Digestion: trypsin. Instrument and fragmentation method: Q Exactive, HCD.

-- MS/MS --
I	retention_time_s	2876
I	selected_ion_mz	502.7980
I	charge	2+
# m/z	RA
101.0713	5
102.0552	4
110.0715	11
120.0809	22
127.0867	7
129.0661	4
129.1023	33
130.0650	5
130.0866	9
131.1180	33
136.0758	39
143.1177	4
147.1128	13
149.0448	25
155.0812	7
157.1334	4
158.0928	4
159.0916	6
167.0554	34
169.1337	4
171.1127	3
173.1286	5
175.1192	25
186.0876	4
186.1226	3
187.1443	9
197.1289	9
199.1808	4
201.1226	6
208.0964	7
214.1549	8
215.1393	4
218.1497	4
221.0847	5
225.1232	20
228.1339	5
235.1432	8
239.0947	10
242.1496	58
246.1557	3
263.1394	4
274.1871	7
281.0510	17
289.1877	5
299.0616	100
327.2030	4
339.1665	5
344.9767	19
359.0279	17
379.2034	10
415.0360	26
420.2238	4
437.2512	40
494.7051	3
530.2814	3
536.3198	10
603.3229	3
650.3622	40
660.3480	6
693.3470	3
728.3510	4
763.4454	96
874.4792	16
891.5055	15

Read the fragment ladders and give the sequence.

For the precursor at m/z 502.7980 in charge state 2+, the neutral mass is 1003.581 Da.

With water plus a proton (19.018) as the starting point, the y ladder from the C-terminus reads:
y1 175.1192: +156.1014 = R
y2 274.1871: +99.0679 = V
y3 437.2512: +163.0641 = Y
y4 536.3198: +99.0686 = V
y5 650.3622: +114.0424 = N
y6 763.4454: +113.0832 = L/I
y7 891.5055: +128.0601 = Q
Between the last y ion and the whole peptide (MH+): 113.08 = L/I

Answer: the peptide is IQINVYVR, with calculated mass 1003.581 Da. The mass differences alone cannot distinguish L from I.

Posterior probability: 99%
Assignments:
y6 763.45
b2 242.15
y5 650.36
y3 437.25
immonium Y 136.08
y1 175.12
b2-NH3 225.12
y7-NH3 874.48
y7 891.51
y4 536.32
internal-VY-CO 235.14
a2 214.15
y2 274.19
immonium Q 101.07
internal-IN 228.13
internal-INV 327.20
y3-NH3 420.22
y1-NH3 158.09
internal-VY 263.14